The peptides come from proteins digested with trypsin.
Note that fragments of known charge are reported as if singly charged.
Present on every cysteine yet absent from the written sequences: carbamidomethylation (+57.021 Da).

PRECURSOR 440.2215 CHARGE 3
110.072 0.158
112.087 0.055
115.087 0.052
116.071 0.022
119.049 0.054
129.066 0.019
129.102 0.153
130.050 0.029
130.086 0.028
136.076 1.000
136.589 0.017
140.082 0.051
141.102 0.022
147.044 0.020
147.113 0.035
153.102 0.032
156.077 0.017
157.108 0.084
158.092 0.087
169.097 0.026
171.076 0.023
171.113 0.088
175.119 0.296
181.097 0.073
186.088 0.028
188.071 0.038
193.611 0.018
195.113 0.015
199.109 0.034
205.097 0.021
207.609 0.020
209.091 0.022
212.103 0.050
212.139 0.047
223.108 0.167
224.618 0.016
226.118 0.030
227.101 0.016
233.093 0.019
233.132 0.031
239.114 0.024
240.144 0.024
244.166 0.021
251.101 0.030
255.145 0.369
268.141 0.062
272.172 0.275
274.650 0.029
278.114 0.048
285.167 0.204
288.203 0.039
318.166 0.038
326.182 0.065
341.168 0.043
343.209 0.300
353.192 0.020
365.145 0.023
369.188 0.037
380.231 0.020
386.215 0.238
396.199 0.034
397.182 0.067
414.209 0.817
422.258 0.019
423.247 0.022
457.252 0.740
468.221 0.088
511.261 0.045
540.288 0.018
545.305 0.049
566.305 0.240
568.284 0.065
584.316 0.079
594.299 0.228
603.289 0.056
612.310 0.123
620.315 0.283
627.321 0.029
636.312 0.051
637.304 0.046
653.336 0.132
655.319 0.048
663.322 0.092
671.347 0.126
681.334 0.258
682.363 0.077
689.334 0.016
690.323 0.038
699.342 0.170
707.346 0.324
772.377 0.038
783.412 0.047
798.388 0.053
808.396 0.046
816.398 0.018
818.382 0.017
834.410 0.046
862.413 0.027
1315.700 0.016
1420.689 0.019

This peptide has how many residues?
11 residues long.

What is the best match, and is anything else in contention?
RQEPTSYNAPR - very strong, 99%

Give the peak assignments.
112.09 -> imm(R-NH3) | 136.08 -> imm(Y) | 136.59 -> y2++ | 141.10 -> internal AP-CO | 157.11 -> y1-H2O+ | 158.09 -> y1-NH3+ | 169.10 -> internal AP | 171.11 -> internal PT-CO | 175.12 -> y1+ | 181.10 -> internal PT-H2O | 186.09 -> internal NA | 199.11 -> internal PT | 207.61 -> b3++ | 209.09 -> internal EP-H2O | 223.11 -> internal SY-CO | 227.10 -> internal EP | 233.09 -> internal SY-H2O | 251.10 -> internal SY | 255.15 -> y2-NH3+ | 268.14 -> b2-NH3+ | 272.17 -> y2+ | 278.11 -> internal YN | 285.17 -> b2+ | 326.18 -> y3-NH3+ | 341.17 -> b6-H2O++ | 343.21 -> y3+ | 365.15 -> internal SYN | 386.22 -> a3+ | 396.20 -> b3-H2O+ | 397.18 -> b3-NH3+ | 414.21 -> b3+ | 457.25 -> y4+ | 511.26 -> b4+ | 584.32 -> a5+ | 594.30 -> b5-H2O+ | 603.29 -> y5-NH3+ | 612.31 -> b5+ | 620.32 -> y5+ | 671.35 -> a6+ | 681.33 -> b6-H2O+ | 689.33 -> y6-H2O+ | 690.32 -> y6-NH3+ | 699.34 -> b6+ | 707.35 -> y6+ | 808.40 -> y7+ | 834.41 -> a7+ | 862.41 -> b7+

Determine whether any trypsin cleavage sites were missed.
It contains 1, located after R1.

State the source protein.
SFRICE_004825 (SFRICE_004825, A0A2H1W4K0, Spodoptera frugiperda), residues 644 to 654; the same sequence is also encoded elsewhere (other genes: 1).

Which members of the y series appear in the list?
y1, y2, y3, y4, y5, y6 and y7.